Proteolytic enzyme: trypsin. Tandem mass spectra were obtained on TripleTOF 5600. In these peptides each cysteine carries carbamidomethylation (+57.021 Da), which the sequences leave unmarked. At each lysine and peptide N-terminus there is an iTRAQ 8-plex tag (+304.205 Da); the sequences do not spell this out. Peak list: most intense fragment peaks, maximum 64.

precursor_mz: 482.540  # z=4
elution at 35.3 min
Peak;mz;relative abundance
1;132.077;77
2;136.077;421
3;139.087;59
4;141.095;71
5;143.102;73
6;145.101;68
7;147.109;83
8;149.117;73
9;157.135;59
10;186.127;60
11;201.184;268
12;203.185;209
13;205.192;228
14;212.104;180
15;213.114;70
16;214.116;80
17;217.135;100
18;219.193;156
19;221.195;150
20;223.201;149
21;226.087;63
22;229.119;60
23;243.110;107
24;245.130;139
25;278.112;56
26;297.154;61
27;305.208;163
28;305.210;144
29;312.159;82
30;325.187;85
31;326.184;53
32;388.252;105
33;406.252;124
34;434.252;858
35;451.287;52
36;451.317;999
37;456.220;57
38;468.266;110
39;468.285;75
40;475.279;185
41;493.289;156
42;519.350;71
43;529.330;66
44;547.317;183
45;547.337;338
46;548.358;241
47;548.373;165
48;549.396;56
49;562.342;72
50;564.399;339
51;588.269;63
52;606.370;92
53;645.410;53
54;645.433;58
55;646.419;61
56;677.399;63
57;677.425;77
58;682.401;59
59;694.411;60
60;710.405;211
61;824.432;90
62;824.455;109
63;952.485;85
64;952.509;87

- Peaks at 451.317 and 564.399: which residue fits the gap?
  Delta = 113.082; match: leucine or isoleucine (L/I) (residue mass 113.084).

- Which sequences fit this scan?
  EIYNQVNVVLK
Match probability: 0.99

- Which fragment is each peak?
  * 136.077 = Y immonium
* 305.210 = intact tag
* 434.252 = b1
* 451.317 = y1
* 456.220 = int(NQVN)
* 519.350 = a2
* 529.330 = b2-H2O
* 547.337 = b2
* 564.399 = y2
* 682.401 = a3
* 710.405 = b3
* 824.455 = b4
* 952.509 = b5

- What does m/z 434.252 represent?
  That peak, m/z 434.252, is b1: the first residue (E), charge 1+.

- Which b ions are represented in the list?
  b1, b2, b3, b4 and b5.

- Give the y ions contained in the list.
  y1 and y2.

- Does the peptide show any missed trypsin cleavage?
  Missed cleavages: none.